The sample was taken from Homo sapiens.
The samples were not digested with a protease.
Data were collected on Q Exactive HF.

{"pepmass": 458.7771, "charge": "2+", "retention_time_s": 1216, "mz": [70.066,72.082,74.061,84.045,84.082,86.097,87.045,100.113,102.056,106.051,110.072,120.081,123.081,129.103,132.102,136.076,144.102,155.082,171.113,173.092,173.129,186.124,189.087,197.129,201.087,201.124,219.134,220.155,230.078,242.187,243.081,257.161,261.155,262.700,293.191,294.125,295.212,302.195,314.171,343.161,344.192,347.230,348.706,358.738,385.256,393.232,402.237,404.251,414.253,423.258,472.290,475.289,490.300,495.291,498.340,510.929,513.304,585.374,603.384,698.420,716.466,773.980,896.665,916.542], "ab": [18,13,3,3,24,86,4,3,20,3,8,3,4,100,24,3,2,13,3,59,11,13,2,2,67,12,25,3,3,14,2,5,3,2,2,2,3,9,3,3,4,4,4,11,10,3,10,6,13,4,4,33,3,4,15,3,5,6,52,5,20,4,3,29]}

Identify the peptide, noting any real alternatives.
AEIKAGKSL - 99%

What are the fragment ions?
y1 (132.102), y2 (219.134), y3 (347.230), y4 (404.251), y5 (475.289), y6 (603.384), y6 2+ (302.195), y7 (716.466), y7 2+ (358.738), y8 2+ (423.258), b2 (201.087), b3 (314.171), b5 (513.304), b7 (698.420), b8 2+ (393.232), y2-H2O (201.124), y6-H2O (585.374), y6-H2O 2+ (293.191), y8-H2O 2+ (414.253), b5-H2O (495.291), a2 (173.092), p (916.542), internal-GK (186.124), internal-IK (242.187), internal-KAG (257.161), internal-AGKS (344.192), internal-KAGK (385.256), immonium E-H2O (84.045), immonium K-NH3 (84.082), immonium L/I (86.097), immonium E (102.056)

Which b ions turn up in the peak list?
b2, b3, b5, b7 and b8.

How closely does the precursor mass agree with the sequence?
The computed m/z is 458.7767; the error is therefore +0.8 ppm.

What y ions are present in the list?
y1, y2, y3, y4, y5, y6, y7 and y8.

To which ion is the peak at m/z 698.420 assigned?
What appears at m/z 698.420 is b7, namely the first 7 residues (AEIKAGK), charge 1+.